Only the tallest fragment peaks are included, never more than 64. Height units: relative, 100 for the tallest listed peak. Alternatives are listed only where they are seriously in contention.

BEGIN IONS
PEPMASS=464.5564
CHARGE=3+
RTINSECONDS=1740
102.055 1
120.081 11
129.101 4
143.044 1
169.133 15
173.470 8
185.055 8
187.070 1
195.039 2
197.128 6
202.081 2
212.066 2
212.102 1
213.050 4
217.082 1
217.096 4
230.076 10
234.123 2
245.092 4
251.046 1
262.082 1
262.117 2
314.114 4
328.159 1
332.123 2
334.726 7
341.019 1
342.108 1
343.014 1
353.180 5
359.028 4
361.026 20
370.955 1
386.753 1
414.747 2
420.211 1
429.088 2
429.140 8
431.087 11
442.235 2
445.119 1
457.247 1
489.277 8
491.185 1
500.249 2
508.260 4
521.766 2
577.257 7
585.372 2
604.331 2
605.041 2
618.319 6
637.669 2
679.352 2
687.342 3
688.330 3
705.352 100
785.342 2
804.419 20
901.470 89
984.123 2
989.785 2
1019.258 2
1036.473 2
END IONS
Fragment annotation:
| m/z | ion |
|---|---|
| 102.055 | E immonium |
| 120.081 | F immonium |
| 129.101 | y(1)-H2O |
| 169.133 | internal PV-CO |
| 197.128 | internal PV |
| 202.081 | a(2) |
| 212.066 | b(2)-H2O |
| 212.102 | internal NP |
| 213.050 | b(2)-NH3 |
| 217.082 | internal SE |
| 230.076 | b(2) |
| 234.123 | internal NF-CO |
| 262.117 | internal NF |
| 353.180 | y(6)^2+ |
| 442.235 | y(8)-H2O^2+ |
| 489.277 | y(4) |
| 491.185 | b(4) |
| 508.260 | y(9)^2+ |
| 618.319 | y(5) |
| 687.342 | y(6)-H2O |
| 688.330 | y(6)-NH3 |
| 705.352 | y(6) |
| 804.419 | y(7) |
| 901.470 | y(8) |
Shortlist: {"DNFNPVSEERGK": "very high"}
Modifications: none | Chemical formula: C58H90N18O22 | Calculated monoisotopic mass: 1390.6477 Da | Mass error: -0.2 ppm | Intensity explained: 70% | Backbone bonds with an ion: 7 of 11 | Taxon: Homo sapiens

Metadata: Source species: Homo sapiens. Experimental condition: material: B lymphoblastoid cells (EBV-transformed), HLA-DQ8 immunopurified peptides; extract: anti-HLA-DQ immunoaffinity, acid elution. Digestion enzyme: none used. Mass spectrometer: Orbitrap Fusion.